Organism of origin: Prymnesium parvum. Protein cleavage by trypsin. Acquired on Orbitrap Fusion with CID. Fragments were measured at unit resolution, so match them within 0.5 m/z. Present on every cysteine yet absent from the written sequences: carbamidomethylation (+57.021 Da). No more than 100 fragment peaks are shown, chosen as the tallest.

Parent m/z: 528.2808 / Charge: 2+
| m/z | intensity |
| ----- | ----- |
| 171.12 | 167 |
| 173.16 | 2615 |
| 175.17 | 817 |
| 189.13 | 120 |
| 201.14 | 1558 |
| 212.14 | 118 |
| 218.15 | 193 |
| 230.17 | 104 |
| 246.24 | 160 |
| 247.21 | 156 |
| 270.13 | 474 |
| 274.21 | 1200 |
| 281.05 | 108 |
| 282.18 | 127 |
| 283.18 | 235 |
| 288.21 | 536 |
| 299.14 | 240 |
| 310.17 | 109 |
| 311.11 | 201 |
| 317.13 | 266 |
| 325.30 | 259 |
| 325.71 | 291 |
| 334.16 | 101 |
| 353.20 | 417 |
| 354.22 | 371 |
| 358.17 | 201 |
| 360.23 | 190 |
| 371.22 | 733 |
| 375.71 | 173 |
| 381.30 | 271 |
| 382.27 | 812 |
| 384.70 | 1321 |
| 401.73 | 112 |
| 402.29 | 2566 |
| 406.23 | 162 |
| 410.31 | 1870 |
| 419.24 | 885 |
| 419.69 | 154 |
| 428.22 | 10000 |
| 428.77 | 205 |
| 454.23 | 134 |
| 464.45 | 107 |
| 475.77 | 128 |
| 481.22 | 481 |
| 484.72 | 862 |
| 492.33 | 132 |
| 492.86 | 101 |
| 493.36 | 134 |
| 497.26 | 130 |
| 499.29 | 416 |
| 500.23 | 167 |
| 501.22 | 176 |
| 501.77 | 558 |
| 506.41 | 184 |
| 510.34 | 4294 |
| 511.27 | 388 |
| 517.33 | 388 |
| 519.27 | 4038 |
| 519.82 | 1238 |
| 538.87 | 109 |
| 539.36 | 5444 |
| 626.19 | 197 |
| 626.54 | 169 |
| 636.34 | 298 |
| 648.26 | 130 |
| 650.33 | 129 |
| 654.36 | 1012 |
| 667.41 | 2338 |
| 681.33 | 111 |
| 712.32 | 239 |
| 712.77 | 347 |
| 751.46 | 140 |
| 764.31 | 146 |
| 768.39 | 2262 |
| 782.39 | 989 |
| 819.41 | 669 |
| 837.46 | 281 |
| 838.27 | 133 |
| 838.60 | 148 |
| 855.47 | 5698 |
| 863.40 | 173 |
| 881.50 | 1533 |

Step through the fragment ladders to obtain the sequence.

From precursor m/z 528.2808 and charge 2+, the neutral mass comes to 1054.547 Da.

y-ion ladder, read starting at the C-terminus, from H2O plus a proton (19.018):
y1 175.17: +156.15 = R
y2 274.21: +99.04 = V
y3 402.29: +128.08 = K/Q
y4 539.36: +137.07 = H
y5 667.41: +128.05 = K/Q
y6 768.39: +100.98 = T
y7 855.47: +87.08 = S
Beyond the last y ion, up to the whole peptide (MH+): 200.08 = a gap that could be A + E, or L/I + S, or T + V

Reading from the N-terminal end, the b series starts at a proton (1.007):
b2 201.14: +200.13 = a gap that could be A + E, or L/I + S, or T + V
b3 288.21: +87.07 = S
b5 517.33: +229.12 = a gap that could be D + N, or K/Q + T
b6 654.36: +137.03 = H
b7 782.39: +128.03 = K/Q
b8 881.50: +99.11 = V
Difference between MH+ less water and the last b ion: 156.04 = R

That gives <gap 200.13>ST(K/Q)H(K/Q)VR; these steps do not settle the rest.

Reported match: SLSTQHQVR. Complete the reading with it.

- SL: calculated 200.116, observed 200.13
Total: 1054.552 Da calculated, 1054.547 Da from the precursor.

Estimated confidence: near certain, 99%
Annotation: y1 at 175.17 | y2 at 274.21 | y3 at 402.29 | y4 at 539.36 | y5 at 667.41 | y6 at 768.39 | y6(2+) at 384.70 | y7 at 855.47 | y7(2+) at 428.22 | y8(2+) at 484.72 | b2 at 201.14 | b3 at 288.21 | b5 at 517.33 | b6 at 654.36 | b7 at 782.39 | b8 at 881.50 | y7-18 at 837.46 | y7-18(2+) at 419.24 | b3-18 at 270.13 | b4-18 at 371.22 | b5-18 at 499.29 | b6-18 at 636.34 | a2 at 173.16 | precursor-18(2+) at 519.27 | y7-18 M+1 at 838.27